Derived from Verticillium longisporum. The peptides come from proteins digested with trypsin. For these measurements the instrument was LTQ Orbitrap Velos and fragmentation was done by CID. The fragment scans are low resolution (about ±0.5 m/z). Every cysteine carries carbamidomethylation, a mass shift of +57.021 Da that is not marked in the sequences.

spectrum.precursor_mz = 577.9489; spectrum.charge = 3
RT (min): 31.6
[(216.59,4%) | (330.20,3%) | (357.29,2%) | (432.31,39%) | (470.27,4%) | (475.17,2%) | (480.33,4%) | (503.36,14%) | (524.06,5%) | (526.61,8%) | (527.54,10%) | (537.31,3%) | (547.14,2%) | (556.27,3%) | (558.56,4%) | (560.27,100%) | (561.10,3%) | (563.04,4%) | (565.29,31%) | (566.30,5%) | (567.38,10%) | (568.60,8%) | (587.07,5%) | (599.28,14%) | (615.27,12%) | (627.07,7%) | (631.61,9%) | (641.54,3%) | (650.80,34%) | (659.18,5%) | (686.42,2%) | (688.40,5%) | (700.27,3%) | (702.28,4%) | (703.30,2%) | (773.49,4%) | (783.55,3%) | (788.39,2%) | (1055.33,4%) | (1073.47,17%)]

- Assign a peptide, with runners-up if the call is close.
  GVTVLESSGDAGVGAPCR
Probability correct: 99%

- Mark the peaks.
  216.59 = y3²⁺, 330.20 = y6²⁺, 357.29 = b4, 432.31 = y3, 470.27 = b5, 480.33 = y10²⁺, 503.36 = y4, 537.31 = b12²⁺, 560.27 = y5, 561.10 = y5 13C, 567.38 = y12²⁺, 599.28 = b6, 615.27 = b14²⁺, 631.61 = y13²⁺, 650.80 = b15²⁺, 659.18 = y6, 686.42 = b7, 688.40 = y14²⁺, 773.49 = b8, 788.39 = y16²⁺, 1073.47 = b12

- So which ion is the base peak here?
  m/z 560.27, ion y5, the last 5 residues (GAPCR), charge 1+.